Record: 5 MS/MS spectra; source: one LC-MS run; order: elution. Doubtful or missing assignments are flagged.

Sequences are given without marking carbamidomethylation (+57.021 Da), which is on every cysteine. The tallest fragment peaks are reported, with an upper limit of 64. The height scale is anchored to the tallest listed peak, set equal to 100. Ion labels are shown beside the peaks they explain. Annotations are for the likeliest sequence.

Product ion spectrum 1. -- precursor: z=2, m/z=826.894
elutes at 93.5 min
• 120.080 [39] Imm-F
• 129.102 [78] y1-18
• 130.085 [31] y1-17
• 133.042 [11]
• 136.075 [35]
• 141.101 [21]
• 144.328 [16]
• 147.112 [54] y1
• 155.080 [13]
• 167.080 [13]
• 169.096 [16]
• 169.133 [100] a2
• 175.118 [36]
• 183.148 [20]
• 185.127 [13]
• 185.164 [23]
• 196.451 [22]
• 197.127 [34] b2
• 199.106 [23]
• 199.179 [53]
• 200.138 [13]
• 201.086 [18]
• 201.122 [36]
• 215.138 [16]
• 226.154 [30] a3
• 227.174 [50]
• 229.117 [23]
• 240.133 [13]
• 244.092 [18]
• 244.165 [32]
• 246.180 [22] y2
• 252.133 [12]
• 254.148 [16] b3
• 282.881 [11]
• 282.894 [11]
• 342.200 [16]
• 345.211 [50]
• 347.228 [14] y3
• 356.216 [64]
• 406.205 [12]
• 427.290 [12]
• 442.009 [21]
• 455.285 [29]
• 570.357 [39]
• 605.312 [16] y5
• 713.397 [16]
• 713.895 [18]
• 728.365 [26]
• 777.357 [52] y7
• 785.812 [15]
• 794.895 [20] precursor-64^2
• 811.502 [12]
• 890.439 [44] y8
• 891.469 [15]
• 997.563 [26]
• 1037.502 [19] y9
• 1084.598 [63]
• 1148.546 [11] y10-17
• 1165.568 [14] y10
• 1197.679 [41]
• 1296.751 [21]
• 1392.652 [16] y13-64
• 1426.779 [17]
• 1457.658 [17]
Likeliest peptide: PVGSM[Oxidation]QFLGDEETVK (prob. 0.99)
Mods: oxidation on M5 | Calculated monoisotopic mass: 1651.7763 Da | Order not fixed by the main ion series: P1-V2, S4-M5, G9-D10

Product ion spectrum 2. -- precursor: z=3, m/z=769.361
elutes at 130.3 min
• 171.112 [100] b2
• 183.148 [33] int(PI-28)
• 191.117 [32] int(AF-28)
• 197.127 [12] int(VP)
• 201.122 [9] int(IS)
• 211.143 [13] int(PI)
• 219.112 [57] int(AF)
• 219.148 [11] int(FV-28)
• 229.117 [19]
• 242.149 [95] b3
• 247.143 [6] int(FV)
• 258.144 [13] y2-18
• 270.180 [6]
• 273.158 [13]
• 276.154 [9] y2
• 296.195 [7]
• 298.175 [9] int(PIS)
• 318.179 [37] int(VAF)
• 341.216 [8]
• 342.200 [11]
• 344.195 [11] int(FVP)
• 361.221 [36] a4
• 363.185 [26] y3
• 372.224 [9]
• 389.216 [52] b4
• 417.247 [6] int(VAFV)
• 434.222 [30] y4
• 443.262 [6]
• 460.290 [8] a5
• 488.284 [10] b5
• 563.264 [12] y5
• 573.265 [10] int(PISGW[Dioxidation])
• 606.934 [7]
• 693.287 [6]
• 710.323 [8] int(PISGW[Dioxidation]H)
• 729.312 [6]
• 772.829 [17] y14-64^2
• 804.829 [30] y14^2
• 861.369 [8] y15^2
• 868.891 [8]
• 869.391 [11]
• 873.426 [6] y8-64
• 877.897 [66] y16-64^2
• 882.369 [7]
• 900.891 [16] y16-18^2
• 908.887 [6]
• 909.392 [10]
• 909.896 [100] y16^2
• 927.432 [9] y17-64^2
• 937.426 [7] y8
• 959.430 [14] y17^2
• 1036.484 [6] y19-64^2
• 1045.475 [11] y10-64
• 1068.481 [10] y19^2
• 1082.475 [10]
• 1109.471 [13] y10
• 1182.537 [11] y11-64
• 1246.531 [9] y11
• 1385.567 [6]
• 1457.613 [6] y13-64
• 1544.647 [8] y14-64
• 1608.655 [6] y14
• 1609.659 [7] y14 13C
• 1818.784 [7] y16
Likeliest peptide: AVAFVPISGW[Dioxidation]HGDNM[Oxidation]LEASEK (prob. 0.85)
Mods: dioxidation on W10 and oxidation on M15 | Calculated monoisotopic mass: 2305.0685 Da | Order not fixed by the main ion series: A1-V2, S8-W10, G12-D13, N14-L16, E20-K21

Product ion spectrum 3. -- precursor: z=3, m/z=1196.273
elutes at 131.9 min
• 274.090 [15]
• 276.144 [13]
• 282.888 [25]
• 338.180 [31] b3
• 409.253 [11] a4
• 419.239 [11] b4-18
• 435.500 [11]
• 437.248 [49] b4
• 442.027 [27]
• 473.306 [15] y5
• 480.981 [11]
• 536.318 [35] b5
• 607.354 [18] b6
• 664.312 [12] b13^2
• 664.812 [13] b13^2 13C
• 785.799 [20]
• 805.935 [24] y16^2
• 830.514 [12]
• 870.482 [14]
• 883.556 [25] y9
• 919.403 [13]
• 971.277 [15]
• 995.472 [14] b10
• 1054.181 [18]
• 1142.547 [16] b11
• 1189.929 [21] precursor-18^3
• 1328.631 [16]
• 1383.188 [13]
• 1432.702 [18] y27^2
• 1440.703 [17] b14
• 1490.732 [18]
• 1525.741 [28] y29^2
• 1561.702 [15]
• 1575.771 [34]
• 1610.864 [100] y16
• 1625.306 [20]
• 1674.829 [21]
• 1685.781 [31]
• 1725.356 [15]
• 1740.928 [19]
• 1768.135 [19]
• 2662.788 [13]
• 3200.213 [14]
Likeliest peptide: HTVVVADTGDFNAIDEYKPQDATTNPSLILAAAK as its M+1 isotope (prob. 0.85)
Mods: none | Calculated monoisotopic mass: 3584.7999 Da | Order not fixed by the main ion series: H1-V3, T8-D10, N12-A13, D15-K18, P19-N25, P26-I29, L30-K34

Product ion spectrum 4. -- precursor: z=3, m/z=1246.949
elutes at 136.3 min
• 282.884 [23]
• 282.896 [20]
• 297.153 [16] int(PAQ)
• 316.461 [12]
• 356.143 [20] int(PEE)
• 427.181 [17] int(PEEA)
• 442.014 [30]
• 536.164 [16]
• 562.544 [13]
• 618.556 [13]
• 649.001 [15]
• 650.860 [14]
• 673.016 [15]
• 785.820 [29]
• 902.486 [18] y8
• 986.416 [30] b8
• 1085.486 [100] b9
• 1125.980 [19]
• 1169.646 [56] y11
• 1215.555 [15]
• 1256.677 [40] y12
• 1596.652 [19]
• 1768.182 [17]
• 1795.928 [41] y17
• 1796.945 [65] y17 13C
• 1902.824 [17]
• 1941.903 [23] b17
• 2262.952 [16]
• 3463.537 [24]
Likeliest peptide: DFEESHIQVPAQTCISVPEEAISPGITVNQIEAK as its M+2 isotope (prob. 0.55)

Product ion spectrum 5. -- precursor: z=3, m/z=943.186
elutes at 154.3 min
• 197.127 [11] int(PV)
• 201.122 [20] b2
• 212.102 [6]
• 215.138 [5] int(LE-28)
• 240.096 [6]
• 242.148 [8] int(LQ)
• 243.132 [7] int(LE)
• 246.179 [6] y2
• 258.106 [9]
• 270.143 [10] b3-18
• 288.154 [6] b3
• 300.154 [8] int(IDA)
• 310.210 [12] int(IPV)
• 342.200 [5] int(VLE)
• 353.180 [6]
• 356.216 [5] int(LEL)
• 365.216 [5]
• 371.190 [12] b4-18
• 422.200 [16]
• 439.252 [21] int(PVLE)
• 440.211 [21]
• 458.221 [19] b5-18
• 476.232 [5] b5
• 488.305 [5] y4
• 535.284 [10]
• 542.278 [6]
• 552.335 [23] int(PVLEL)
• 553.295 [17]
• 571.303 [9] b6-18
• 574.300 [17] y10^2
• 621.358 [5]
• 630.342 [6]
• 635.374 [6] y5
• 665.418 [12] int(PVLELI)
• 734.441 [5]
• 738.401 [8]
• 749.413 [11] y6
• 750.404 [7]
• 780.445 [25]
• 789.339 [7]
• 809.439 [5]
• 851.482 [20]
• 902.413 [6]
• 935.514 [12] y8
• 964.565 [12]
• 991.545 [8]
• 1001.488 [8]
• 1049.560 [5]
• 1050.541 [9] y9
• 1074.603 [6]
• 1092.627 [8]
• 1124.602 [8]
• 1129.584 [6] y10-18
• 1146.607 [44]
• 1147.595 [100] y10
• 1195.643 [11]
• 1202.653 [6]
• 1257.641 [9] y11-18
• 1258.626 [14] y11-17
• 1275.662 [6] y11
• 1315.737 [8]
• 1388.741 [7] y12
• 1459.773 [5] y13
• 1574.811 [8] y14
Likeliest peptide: SISTSIPVLELIDALQPN[Deamidated]SVNFELVK (prob. 0.98)
Mods: deamidation on N18 | Calculated monoisotopic mass: 2826.5266 Da | Order not fixed by the main ion series: S1-I2, T4-S5, I6-I12, S19-V20, E23-L24, V25-K26

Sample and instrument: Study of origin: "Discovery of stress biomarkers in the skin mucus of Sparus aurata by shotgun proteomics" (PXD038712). Species: Sparus aurata. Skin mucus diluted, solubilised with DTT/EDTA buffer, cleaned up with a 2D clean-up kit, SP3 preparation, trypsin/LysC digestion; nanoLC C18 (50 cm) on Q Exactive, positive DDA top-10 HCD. The sample: material: skin mucus; treatment: hypoxia. The proteins underwent trypsin digestion. Data were collected on Q Exactive.